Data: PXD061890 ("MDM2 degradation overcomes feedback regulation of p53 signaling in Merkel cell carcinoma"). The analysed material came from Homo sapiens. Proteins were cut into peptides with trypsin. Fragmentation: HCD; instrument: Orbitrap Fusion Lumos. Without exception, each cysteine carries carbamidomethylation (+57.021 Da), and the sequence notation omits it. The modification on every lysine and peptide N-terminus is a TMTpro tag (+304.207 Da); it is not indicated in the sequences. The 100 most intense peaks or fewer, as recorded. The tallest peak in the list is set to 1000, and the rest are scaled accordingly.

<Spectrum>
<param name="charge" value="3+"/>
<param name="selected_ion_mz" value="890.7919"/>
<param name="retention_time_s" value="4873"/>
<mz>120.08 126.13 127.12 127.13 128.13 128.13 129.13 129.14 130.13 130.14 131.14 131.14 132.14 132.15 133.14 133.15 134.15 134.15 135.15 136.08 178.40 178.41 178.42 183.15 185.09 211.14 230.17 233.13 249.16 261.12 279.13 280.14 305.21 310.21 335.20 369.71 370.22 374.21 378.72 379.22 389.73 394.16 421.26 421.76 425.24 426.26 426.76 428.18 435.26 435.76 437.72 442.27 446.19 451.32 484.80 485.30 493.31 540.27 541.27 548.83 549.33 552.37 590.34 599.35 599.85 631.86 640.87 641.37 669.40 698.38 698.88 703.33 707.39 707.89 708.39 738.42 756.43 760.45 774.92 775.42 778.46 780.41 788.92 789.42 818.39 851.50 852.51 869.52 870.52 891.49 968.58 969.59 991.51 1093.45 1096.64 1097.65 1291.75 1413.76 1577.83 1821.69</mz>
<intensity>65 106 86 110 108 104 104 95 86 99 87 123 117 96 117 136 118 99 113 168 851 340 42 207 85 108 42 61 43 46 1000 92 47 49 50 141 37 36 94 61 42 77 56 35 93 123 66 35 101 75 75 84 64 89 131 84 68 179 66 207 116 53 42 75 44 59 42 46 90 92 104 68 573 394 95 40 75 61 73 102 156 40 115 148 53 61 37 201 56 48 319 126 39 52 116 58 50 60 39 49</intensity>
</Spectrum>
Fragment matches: 126.13: reporter ion, 127.12: reporter ion, 127.13: reporter ion, 128.13: reporter ion, 128.13: reporter ion, 129.13: reporter ion, 129.14: reporter ion, 130.13: reporter ion, 130.14: reporter ion, 131.14: reporter ion, 131.14: reporter ion, 132.14: reporter ion, 132.15: reporter ion, 133.14: reporter ion, 133.15: reporter ion, 134.15: reporter ion, 134.15: reporter ion, 135.15: reporter ion, 136.08: imm. Y, 183.15: internal-PI-CO, 211.14: internal-PI, 261.12: y2-H2O, 279.13: y2, 280.14: y2 iso1, 305.21: tag ion, 310.21: internal-PIV, 335.20: b4²⁺, 369.71: b5-H2O²⁺, 370.22: b5-H2O²⁺ iso1, 374.21: internal-IYP, 378.72: b5²⁺, 379.22: b5²⁺ iso1, 394.16: y3, 425.24: internal-PIVD, 426.26: b6-H2O²⁺, 426.76: b6-H2O²⁺ iso1, 435.26: b6²⁺, 435.76: b6²⁺ iso1, 442.27: b1, 446.19: internal-QTTD, 484.80: b7²⁺, 485.30: b7²⁺ iso1, 540.27: internal-PIVDD, 541.27: internal-PIVDD iso1, 548.83: b8²⁺, 549.33: b8²⁺ iso1, 590.34: b9-H2O²⁺, 599.35: b9²⁺, 599.85: b9²⁺ iso1, 640.87: b10-H2O²⁺, 641.37: b10-H2O²⁺ iso1, 669.40: b4, 698.38: b11-H2O²⁺, 698.88: b11-NH3²⁺, 703.33: y6-H2O, 707.39: b11²⁺, 707.89: b11²⁺ iso1, 708.39: b11²⁺ iso2, 738.42: b5-H2O, 756.43: b5, 780.41: b12-NH3²⁺, 788.92: b12²⁺, 789.42: b12²⁺ iso1, 818.39: y7, 851.50: b6-H2O, 852.51: b6-H2O iso1, 869.52: b6, 870.52: b6 iso1, 968.58: b7, 969.59: b7 iso1, 1096.64: b8, 1097.65: b8 iso1, 1413.76: b11
Rank 1: HGGLSLVQTTDYIYPIVDDPY
Match probability: 99%
Modified residues: only the fixed ones; Calculated mass: 2669.3549 Da; Precursor mass error: -0.4 ppm; Explained intensity: 76%; Bond coverage: 12 of 20; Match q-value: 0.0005; Protein's organism: Homo sapiens; Observed mass: 2669.354 Da